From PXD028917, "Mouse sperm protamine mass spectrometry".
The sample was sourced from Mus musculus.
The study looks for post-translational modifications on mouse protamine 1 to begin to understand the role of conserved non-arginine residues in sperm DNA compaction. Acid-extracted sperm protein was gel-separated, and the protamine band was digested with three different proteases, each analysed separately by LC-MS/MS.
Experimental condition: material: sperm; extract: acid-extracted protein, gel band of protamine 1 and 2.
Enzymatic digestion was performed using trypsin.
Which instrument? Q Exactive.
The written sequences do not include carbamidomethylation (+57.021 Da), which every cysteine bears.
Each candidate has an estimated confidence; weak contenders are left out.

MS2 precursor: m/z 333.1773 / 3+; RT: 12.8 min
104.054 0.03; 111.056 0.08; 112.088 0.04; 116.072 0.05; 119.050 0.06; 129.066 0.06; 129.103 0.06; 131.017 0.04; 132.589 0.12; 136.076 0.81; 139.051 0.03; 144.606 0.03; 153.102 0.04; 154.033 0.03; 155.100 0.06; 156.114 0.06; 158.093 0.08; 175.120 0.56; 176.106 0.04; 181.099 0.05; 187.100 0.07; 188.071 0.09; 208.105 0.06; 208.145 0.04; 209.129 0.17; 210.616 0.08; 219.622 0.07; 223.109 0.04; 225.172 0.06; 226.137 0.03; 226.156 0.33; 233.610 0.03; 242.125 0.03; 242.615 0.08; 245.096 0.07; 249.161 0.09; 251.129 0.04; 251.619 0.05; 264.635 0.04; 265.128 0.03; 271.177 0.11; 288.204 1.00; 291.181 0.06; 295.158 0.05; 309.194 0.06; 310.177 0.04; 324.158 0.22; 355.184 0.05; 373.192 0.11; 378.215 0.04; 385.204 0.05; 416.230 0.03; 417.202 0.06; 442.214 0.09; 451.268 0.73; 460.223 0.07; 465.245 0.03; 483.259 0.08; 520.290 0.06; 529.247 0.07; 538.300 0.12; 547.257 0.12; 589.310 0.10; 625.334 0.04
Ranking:
* KPM(+15.99)SSYLR | 99%
Chemical formula: C43H72N12O13S | Share of listed intensity explained: 69% | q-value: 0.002 | Observed mass: 996.510 Da | Order taken from the database: K1-P2
Fragment annotation:
  288.204 y2
  136.076 imm Y
  451.268 y3
  175.120 y1
  226.156 b2
  209.129 b2-NH3
  547.257 b5
  538.300 y4
  271.177 y2-NH3
  373.192 b3
  442.214 b4-H2O
  483.259 b5-CH4SO
  158.093 y1-NH3
  245.096 int(PM(+15.99))
  187.100 b3++
  460.223 b4
  529.247 b5-H2O
  520.290 y4-H2O
  309.194 b3-CH4SO
  355.184 b3-H2O
  112.088 imm R-NH3
  625.334 y5
  208.145 b2-H2O
  144.606 y2++
  265.128 b5-H2O++
  104.054 imm M
  226.137 y3++